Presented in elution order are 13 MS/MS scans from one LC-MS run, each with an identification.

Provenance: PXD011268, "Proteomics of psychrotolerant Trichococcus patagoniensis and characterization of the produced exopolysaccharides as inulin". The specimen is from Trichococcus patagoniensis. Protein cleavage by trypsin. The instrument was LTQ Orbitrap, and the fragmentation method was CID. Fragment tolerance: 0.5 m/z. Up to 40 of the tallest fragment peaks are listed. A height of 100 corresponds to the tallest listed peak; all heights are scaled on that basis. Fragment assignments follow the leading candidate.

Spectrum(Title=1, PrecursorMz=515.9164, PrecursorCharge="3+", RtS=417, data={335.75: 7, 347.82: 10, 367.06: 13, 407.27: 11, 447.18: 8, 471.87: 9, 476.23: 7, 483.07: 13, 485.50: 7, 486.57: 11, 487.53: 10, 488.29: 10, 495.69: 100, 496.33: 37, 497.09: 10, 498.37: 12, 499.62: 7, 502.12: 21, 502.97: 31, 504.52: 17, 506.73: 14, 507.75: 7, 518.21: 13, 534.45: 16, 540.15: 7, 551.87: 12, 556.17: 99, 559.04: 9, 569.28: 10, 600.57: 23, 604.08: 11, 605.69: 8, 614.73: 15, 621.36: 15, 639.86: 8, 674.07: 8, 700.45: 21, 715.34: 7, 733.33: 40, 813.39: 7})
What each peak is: 476.23 is y5; 733.33 is y7 +PC(+57.02); 367.06 is y7++; 495.69 is y9++ +PC(+57.02); 556.17 is b5; 813.39 is b7 +PC(+57.02); 700.45 is b13++; 715.34 is y7-H2O; 407.27 is b7++ or y11+++
Best match: IGRNDPC(+57.02)PC(+57.02)GSGKK (0.90)
Modifications: carbamidomethylation on C7 and carbamidomethylation on C9
Elemental formula: C61H104N22O21S2
Taxon: Trichococcus patagoniensis

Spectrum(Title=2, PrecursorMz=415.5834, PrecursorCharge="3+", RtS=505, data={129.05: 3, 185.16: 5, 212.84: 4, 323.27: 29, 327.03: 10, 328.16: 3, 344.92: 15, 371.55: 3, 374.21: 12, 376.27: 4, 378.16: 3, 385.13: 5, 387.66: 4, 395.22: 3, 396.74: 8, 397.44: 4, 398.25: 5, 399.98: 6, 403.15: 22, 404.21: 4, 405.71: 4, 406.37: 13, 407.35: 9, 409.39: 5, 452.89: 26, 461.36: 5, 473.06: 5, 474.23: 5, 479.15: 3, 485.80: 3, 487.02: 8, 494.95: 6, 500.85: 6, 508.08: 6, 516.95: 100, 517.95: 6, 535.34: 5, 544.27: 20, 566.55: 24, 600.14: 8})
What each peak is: 374.21 is y3 +AKR; 487.02 is y4 +L; 323.27 is y6++ +AS; 452.89 is y9++ +SGD; 516.95 is y10++ +K; 344.92 is y10+++; 566.55 is y11++ +V; 600.14 is b6; 327.03 is b7-H2O++
Best match: IVKSGDASLAKR (0.99)
Modifications: none
Elemental formula: C53H97N17O17
Taxon: Trichococcus patagoniensis

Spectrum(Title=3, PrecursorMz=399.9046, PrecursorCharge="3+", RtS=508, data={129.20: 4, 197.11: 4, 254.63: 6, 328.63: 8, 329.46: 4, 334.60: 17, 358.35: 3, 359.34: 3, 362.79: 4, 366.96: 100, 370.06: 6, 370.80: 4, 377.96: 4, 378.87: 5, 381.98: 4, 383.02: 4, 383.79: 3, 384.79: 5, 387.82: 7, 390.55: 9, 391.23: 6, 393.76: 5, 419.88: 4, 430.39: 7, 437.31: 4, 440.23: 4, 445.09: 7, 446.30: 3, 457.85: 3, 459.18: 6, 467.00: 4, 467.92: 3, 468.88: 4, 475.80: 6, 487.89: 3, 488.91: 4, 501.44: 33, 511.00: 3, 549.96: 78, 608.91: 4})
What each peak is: 359.34 is y3 +IAR; 430.39 is y4 +A; 437.31 is y8++; 501.44 is y9++ +K; 334.60 is y9+++; 549.96 is y10++ +P; 366.96 is y10+++; 197.11 is b2 +VP; 440.23 is b4 +KD; 328.63 is y9-H2O+++
Best match: VPKDKAEAIAR (0.99)
Modifications: none
Elemental formula: C52H92N16O16
Taxon: Trichococcus patagoniensis

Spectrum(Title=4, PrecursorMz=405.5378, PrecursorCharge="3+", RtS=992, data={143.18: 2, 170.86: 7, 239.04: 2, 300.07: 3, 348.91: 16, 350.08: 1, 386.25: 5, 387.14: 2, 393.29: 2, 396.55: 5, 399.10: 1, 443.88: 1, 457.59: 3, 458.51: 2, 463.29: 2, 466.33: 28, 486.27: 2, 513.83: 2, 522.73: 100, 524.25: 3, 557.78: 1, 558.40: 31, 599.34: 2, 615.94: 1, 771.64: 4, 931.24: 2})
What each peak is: 399.10 is y3 +HSR; 386.25 is y7++; 931.24 is y8 +C(+57.02); 466.33 is y8++; 522.73 is y9++ +I; 558.40 is y10++ +A; 170.86 is b2 +VA; 348.91 is y9+++ or y6-H2O++
Best match: VAIC(+57.02)GDLSHSR (0.99)
Modifications: carbamidomethylation on C4
Elemental formula: C49H83N17O17S
Taxon: Trichococcus patagoniensis

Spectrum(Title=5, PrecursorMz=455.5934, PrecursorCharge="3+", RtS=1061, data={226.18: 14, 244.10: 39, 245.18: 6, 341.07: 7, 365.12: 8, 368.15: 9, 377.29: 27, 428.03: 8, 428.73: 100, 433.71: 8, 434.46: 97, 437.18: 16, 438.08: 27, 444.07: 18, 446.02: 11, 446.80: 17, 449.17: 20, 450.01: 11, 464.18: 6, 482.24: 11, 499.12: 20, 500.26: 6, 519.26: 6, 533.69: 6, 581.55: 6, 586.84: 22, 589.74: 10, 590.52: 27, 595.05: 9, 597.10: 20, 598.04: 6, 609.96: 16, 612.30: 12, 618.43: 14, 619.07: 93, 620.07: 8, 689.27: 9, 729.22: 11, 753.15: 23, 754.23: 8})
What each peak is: 244.10 is y2 +PK; 519.26 is y4 +M(+15.99)K; 753.15 is y6 +SM(+15.99); 377.29 is y6++; 433.71 is y7++ +I; 533.69 is y9++ +SL; 590.52 is y10++ +L; 619.07 is y11++ +G; 499.12 is b5; 612.30 is b6 +I; 341.07 is b7-H2O++; 368.15 is b4-H2O or y6-H2O++; 609.96 is b11++ or y11-H2O++; 500.26 is b5 iso1; 754.23 is y6 iso1
Best match: KGLSLISM(+15.99)M(+15.99)KPK (0.99)
Modifications: oxidation on M8 and oxidation on M9
Elemental formula: C59H109N15O17S2
Taxon: Trichococcus patagoniensis

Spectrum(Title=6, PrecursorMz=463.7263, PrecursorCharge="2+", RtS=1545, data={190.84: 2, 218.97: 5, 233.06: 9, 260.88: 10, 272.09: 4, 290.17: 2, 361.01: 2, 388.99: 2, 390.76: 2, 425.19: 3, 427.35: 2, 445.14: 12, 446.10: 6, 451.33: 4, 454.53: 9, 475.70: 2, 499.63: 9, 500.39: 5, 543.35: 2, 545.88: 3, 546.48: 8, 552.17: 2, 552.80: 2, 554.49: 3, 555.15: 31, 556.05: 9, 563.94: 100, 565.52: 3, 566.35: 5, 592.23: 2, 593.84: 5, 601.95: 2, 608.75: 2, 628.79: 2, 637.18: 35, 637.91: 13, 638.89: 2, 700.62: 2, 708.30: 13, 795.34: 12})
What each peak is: 451.33 is y3 +YLR; 566.35 is y4 +D; 637.18 is y5 +A; 708.30 is y6 +A; 795.34 is y7 +S; 218.97 is b2 +MS; 361.01 is b4 +AA; 272.09 is b3-H2O; 454.53 is precursor-H2O++
Best match: MSAADYLR (0.99)
Modifications: none
Elemental formula: C39H63N11O13S
Taxon: Trichococcus patagoniensis

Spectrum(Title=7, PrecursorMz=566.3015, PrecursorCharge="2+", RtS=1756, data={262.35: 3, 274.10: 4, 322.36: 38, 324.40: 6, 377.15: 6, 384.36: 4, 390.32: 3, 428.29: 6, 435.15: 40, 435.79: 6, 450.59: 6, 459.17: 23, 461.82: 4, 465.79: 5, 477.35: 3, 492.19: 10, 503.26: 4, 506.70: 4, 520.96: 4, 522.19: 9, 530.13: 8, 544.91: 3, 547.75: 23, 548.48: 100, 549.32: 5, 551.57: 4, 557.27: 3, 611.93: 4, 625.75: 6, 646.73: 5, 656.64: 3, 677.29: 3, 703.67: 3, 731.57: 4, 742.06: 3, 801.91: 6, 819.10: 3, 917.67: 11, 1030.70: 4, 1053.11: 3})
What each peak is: 262.35 is y2 +SR; 390.32 is y3 +Q; 731.57 is y6 +NNL; 917.67 is y7 +W; 459.17 is y7++; 1030.70 is y8 +L
Best match: TLWNNLQSR (0.90)
Modifications: none
Elemental formula: C49H78N16O15
Taxon: Trichococcus patagoniensis

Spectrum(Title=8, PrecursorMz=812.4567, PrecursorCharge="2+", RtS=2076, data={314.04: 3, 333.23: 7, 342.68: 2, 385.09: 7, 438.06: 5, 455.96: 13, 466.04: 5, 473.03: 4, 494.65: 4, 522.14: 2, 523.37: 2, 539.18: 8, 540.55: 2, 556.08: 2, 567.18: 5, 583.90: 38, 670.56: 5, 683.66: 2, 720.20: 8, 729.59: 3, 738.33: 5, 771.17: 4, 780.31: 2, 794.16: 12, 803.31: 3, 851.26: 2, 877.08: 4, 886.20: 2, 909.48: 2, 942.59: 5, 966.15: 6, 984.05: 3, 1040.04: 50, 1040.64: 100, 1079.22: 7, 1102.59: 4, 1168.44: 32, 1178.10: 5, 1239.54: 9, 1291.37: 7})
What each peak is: 771.17 is y7; 1040.64 is y10 +PGD; 1168.44 is y11 +Q; 1239.54 is y12 +A; 314.04 is b3 +ALE; 385.09 is b4 +A; 455.96 is b5 +A; 583.90 is b6 +Q; 738.33 is b8 +PG; 966.15 is b10 +DI; 1079.22 is b11 +I; 1291.37 is b13 +VI; 438.06 is b5-H2O; 567.18 is b6-NH3; 556.08 is a6; 720.20 is b8-H2O or y14++; 803.31 is precursor-H2O++
Best match: ALEAAQPGDIIVIDAK (0.99)
Modifications: none
Elemental formula: C72H122N18O24
Taxon: Trichococcus patagoniensis

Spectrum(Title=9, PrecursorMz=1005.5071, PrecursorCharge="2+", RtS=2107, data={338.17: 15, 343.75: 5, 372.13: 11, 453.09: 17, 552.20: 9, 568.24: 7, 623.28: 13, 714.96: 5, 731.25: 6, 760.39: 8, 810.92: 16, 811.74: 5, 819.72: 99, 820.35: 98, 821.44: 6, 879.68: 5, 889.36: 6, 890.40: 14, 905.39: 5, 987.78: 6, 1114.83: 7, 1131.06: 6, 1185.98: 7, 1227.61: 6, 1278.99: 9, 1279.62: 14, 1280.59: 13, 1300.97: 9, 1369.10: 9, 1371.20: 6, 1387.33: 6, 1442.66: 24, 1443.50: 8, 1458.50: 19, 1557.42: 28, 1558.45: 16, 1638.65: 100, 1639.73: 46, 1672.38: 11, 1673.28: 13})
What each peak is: 338.17 is y2 +YR; 453.09 is y3 +D; 552.20 is y4 +V; 623.28 is y5 +A; 1279.62 is y12; 1442.66 is y13 +Y; 1638.65 is y15 +PV; 819.72 is y15++; 905.39 is y17++ +GI; 372.13 is b4; 568.24 is b6 +PV; 731.25 is b7 +Y; 889.36 is b9 +GT; 1458.50 is b15; 810.92 is y15-H2O++; 1227.61 is b12-H2O; 760.39 is a8; 1280.59 is y12 iso1; 1443.50 is y13 iso1; 1639.73 is y15 iso1
Best match: SNGIPVYGTELNAAAVDYR (0.99)
Modifications: none
Elemental formula: C88H136N24O30
Taxon: Trichococcus patagoniensis

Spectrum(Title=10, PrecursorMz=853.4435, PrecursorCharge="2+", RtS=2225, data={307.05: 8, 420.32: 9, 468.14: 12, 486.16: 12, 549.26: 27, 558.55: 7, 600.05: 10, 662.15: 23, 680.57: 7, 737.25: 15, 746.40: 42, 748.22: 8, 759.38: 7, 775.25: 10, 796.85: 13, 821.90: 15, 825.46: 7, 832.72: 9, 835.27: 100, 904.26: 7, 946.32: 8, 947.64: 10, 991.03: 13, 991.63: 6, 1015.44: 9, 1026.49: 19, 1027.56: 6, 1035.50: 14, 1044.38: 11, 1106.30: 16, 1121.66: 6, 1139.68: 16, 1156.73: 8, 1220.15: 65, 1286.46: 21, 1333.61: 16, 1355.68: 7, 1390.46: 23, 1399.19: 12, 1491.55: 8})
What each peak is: 307.05 is y2 +C(+57.02)K; 420.32 is y3 +L; 549.26 is y4 +E; 662.15 is y5 +L; 775.25 is y6 +L; 904.26 is y7 +E; 1106.30 is y9 +DS; 1220.15 is y10 +N; 1333.61 is y11 +I; 1390.46 is y12 +G; 1491.55 is y13 +T; 746.40 is y13++; 796.85 is y14++ +T; 486.16 is b5; 600.05 is b6 +N; 1044.38 is b10; 1286.46 is b12 +LE; 737.25 is y13-H2O++; 468.14 is b5-H2O; 1026.49 is b10-H2O; 1027.56 is b10-H2O iso1
Best match: ITTGINDSELLELC(+57.02)K (0.99)
Modifications: carbamidomethylation on C14
Elemental formula: C72H124N18O27S
Taxon: Trichococcus patagoniensis

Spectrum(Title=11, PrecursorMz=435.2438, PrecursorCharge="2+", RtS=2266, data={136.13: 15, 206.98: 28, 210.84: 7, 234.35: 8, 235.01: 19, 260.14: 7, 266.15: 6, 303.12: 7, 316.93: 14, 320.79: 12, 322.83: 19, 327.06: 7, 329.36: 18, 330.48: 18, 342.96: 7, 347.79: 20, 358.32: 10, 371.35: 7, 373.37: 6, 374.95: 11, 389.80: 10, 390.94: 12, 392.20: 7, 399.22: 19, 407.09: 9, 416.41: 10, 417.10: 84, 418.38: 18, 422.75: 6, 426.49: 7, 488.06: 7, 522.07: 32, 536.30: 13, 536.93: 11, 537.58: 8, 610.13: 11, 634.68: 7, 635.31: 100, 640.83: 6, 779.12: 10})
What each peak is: 260.14 is y2 +LK; 374.95 is y3 +D; 522.07 is y4 +F; 635.31 is y5 +L; 235.01 is b2 +AY; 347.79 is b3 +L; 610.13 is b5 +FD; 206.98 is a2; 136.13 is imm(Y)
Best match: AYLFDLK (0.95)
Modifications: none
Elemental formula: C43H64N8O11
Taxon: Trichococcus patagoniensis

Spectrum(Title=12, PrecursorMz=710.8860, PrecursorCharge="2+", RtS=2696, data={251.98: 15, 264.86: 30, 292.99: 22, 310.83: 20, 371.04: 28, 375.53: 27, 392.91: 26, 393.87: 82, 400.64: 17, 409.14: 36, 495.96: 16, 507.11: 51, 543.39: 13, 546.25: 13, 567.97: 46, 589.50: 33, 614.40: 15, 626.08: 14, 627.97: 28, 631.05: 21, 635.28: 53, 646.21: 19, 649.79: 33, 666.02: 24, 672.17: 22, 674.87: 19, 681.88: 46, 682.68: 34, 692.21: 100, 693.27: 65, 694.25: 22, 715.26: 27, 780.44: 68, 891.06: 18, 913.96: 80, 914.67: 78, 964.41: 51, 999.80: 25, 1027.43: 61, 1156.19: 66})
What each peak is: 409.14 is y7++; 914.67 is y8 +P; 1027.43 is y9 +L; 1156.19 is y10 +E; 264.86 is b2 +TY; 393.87 is b3 +E; 507.11 is b4 +L; 715.26 is b6-H2O
Best match: TYELPELVESLK (0.90)
Modifications: none
Elemental formula: C65H105N13O22
Taxon: Trichococcus patagoniensis

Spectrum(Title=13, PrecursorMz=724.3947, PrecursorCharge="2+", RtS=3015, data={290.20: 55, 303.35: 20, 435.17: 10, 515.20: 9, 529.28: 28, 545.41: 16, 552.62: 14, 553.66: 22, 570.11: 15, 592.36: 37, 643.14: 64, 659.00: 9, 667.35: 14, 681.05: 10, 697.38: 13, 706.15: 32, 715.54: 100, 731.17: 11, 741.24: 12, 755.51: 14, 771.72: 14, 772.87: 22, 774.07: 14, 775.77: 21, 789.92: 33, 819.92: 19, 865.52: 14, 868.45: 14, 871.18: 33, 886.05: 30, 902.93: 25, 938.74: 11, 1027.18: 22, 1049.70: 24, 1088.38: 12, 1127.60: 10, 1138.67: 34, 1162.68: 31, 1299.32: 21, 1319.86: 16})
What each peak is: 303.35 is y2 +QR; 545.41 is y4 +LE; 771.72 is y6 +IL; 1049.70 is y8 +FM; 1319.86 is y11 +GVN; 529.28 is b5-NH3; 715.54 is precursor-H2O++
Best match: QGVNFMILLEQR (0.99)
Modifications: none
Elemental formula: C64H106N18O18S
Taxon: Trichococcus patagoniensis